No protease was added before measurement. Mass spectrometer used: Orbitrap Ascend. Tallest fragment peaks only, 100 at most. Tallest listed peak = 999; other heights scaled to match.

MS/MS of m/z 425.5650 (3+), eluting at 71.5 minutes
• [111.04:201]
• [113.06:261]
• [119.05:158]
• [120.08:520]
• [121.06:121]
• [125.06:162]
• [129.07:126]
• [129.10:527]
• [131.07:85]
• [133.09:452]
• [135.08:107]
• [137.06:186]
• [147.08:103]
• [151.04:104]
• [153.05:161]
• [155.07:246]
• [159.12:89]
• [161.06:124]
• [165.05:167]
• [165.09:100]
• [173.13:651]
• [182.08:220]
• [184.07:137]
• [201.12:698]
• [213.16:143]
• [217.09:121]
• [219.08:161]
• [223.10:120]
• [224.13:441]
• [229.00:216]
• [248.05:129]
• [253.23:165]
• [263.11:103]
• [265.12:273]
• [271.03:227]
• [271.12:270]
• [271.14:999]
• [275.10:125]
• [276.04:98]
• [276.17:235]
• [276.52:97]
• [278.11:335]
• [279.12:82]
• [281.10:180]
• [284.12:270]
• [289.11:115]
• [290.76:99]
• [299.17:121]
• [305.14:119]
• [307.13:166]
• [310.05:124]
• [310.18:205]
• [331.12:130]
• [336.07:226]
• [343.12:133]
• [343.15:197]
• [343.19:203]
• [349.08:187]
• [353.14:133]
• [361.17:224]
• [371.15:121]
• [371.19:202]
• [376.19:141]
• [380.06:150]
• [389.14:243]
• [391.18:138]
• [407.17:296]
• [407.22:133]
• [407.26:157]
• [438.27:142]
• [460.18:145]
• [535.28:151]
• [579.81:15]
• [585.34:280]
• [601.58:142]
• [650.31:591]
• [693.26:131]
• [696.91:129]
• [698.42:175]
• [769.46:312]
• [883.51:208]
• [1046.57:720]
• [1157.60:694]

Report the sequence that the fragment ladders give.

The neutral mass is 1273.673 Da for the 3+ precursor at m/z 425.5650.

y-ion series, C-terminus onward, starting at 19.018 (water plus a proton):
y1 182.08: +163.06 = Y
y2 310.18: +128.10 = K
y3 438.27: +128.09 = K
y4 585.34: +147.07 = F
y5 698.42: +113.08 = L/I
y6 769.46: +71.04 = A
y7 883.51: +114.05 = N
y8 1046.57: +163.06 = Y
What is left from the last y ion to MH+: 228.11 = a gap that may be D + L/I, or E + V, or M + P (this step gives no order)

Result: [228.11]YNALFKKY, incomplete where a mass is shown. Read L as L or I.

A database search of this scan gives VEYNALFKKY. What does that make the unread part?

- VE: calculated 228.111, observed 228.11
Total: 1273.671 Da calculated, 1273.673 Da from the precursor.

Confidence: 99%
Annotation:
- imm. F, 120.08
- y2-NH3++, 147.08
- y1, 182.08
- a2, 201.12
- int. NAL, 299.17
- y2, 310.18
- y3, 438.27
- y4, 585.34
- y5, 698.42
- y6, 769.46
- y7, 883.51
- y8, 1046.57
- y9-H2O, 1157.60